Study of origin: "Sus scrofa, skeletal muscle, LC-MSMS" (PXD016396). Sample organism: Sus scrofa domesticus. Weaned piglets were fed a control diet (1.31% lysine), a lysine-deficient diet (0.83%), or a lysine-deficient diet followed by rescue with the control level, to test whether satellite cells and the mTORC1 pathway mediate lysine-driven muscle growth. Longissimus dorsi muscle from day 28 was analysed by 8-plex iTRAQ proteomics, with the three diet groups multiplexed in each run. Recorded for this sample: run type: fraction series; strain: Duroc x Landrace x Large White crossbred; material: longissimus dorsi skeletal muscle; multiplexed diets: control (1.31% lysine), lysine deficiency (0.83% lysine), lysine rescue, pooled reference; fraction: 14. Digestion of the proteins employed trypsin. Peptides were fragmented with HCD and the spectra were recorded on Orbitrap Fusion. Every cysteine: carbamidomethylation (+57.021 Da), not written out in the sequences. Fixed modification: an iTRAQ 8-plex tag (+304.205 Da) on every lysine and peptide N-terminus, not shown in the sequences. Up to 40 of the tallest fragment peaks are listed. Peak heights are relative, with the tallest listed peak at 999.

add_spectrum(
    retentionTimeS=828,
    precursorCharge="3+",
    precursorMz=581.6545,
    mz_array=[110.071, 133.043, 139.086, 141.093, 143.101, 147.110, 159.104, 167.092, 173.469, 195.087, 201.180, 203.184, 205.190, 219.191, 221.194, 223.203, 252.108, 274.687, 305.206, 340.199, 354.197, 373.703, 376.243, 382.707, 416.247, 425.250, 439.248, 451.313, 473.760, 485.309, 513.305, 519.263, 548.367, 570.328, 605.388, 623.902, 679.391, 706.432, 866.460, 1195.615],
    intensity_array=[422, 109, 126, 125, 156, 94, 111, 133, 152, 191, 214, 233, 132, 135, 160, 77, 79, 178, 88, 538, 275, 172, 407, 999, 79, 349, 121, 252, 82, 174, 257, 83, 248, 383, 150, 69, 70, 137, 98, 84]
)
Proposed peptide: AHGHGICTGPK - 75%; alternatively AHGHGLCTGPK - 25%
Mass alone cannot separate the I and L versions.
Measured neutral mass: 1741.942 Da
Peak identities (first sequence):
- Imm-H, 110.071
- Imm-C(cam), 133.043
- internal HG-CO, 167.092
- internal HG, 195.087
- internal GHG, 252.108
- y2^2+, 274.687
- b4^2+, 354.197
- b5-H2O^2+, 373.703
- b1, 376.243
- b5^2+, 382.707
- b6^2+, 439.248
- y1, 451.313
- a2, 485.309
- b2, 513.305
- b7^2+, 519.263
- y2, 548.367
- b3, 570.328
- y3, 605.388
- y4, 706.432
- y5, 866.460